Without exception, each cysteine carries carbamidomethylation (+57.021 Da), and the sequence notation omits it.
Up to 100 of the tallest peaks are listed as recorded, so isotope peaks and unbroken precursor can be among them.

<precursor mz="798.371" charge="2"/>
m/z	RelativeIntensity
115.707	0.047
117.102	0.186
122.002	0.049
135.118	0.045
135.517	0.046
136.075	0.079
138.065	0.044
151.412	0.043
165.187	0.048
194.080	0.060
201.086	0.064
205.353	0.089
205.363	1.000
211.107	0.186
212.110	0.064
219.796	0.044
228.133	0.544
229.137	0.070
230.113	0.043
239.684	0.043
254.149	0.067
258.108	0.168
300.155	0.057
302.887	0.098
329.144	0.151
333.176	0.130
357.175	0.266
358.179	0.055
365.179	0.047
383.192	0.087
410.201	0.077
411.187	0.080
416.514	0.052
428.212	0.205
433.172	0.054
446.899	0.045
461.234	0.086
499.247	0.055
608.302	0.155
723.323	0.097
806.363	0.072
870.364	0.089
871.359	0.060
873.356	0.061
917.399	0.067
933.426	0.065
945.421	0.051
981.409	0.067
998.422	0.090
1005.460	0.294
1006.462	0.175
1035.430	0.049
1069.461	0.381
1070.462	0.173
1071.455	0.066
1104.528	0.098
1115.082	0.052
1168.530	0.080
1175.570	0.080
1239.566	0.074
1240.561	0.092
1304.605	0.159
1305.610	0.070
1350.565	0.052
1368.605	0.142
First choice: VQEAVAQM(+15.99)DFQGEK - 99%
PTMs: oxidation on M8 | Theoretical neutral mass: 1594.7297 Da | Matched intensity: 61% | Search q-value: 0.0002 | Organism: Mus musculus | Residues the ladder does not order: V1-Q2, G12-K14
Peak assignments:
ion	m/z
b2+	228.133
y9+	1069.461
y9-CH4SO+	1005.460
b3+	357.175
b4+	428.212
b2-NH3+	211.107
y9-CH4SO+ isotope	1006.462
y9+ isotope	1070.462
int QE	258.108
y12-CH4SO+	1304.605
y5+	608.302
int QEA	329.144
y12+	1368.605
y3+	333.176
y10-CH4SO+	1104.528
y6+	723.323
y11+ isotope	1240.561
y8+	998.422
y7+	870.364
y4+	461.234
y10+	1168.530
y11-CH4SO+	1175.570
b4-NH3+	411.187
b4-H2O+	410.201
y11+	1239.566
y7-CH4SO+	806.363
b2+ isotope	229.137
y12-CH4SO+ isotope	1305.610
int EA	201.086
b2-NH3+ isotope	212.110
int EAV	300.155
b3+ isotope	358.179
int QE-CO	230.113

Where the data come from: Sample source (organism): Mus musculus. The sample: genotype: wild type; treatment: anti-MCCA antibody pull-down. Digested with trypsin. Acquisition: HCD on Q Exactive.